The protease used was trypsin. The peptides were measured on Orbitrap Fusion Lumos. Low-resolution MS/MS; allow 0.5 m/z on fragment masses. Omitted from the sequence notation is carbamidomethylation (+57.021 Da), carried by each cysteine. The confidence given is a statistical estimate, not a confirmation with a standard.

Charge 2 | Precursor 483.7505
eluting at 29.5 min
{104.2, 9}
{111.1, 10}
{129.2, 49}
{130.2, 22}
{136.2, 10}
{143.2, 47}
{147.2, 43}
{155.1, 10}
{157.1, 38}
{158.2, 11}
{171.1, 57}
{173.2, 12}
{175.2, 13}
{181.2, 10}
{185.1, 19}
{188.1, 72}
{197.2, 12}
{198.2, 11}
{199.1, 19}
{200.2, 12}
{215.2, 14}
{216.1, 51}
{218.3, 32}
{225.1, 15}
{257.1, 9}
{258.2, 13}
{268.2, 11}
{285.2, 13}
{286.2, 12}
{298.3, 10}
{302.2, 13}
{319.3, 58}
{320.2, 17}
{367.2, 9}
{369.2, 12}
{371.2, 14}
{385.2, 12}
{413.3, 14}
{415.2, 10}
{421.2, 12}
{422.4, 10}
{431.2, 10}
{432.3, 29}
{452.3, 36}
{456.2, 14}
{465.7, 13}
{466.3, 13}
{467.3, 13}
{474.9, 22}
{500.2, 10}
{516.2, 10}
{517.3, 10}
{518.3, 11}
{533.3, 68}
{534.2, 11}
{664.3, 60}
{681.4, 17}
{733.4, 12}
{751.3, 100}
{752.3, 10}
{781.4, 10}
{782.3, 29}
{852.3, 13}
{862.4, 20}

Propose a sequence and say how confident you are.
NTSMTLTAK - almost certain

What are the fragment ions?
{"Imm-M": 104.2, "y1-H2O": 129.2, "y1": 147.2, "a2": 188.1, "b2-NH3": 199.1, "b2": 216.1, "y2": 218.3, "b3-H2O": 285.2, "y3-NH3": 302.2, "y3": 319.3, "y4-NH3": 415.2, "y4": 432.3, "precursor-H2O++": 474.9, "b5-NH3": 518.3, "y5": 533.3, "y5 isotope": 534.2, "y6": 664.3, "y7": 751.3, "y7 isotope": 752.3, "y8": 852.3}

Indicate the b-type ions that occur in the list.
b2.

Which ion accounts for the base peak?
The peak at m/z 751.3 belongs to y7, i.e. the last 7 residues (SMTLTAK), charge 1+.

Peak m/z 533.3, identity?
The identity of the m/z 533.3 peak is y5: the last 5 residues (TLTAK), charge 1+.

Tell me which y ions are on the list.
y1, y2, y3, y4, y5, y6, y7 and y8.